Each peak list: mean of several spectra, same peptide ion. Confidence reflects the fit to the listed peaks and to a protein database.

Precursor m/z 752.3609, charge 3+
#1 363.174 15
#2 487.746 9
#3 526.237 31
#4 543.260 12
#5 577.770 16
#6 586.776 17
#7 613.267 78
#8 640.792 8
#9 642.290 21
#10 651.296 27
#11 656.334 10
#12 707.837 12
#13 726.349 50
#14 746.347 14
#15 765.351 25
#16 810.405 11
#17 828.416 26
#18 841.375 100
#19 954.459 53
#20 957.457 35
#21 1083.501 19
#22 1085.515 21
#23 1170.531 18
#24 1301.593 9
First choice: KPGLEMATEQSELDLSYGMR
Confidence in the match: very high, 99%
Lower-ranked matches: none
Modified residues: none | Formula: C95H155N25O34S2 | Calculated mass: 2254.0610 Da | Backbone bonds with an ion: 11 of 19 | Residues whose order the peaks leave open: K1-M6, A7-T8, G18-R20
Labelled peaks:
#1 363.174 15 = y3
#2 487.746 9 = unassigned
#3 526.237 31 = y4
#4 543.260 12 = b10++
#5 577.770 16 = b11-H2O++
#6 586.776 17 = b11++
#7 613.267 78 = y5
#8 640.792 8 = y11-H2O++
#9 642.290 21 = b12-H2O++
#10 651.296 27 = b12++
#11 656.334 10 = b6
#12 707.837 12 = b13++
#13 726.349 50 = y6
#14 746.347 14 = precursor-H2O+++
#15 765.351 25 = b14++
#16 810.405 11 = b8-H2O
#17 828.416 26 = b8
#18 841.375 100 = y7
#19 954.459 53 = y8
#20 957.457 35 = b9
#21 1083.501 19 = y9
#22 1085.515 21 = b10
#23 1170.531 18 = y10
#24 1301.593 9 = b12

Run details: This one is from Zea mays. Fragmentation used: CID.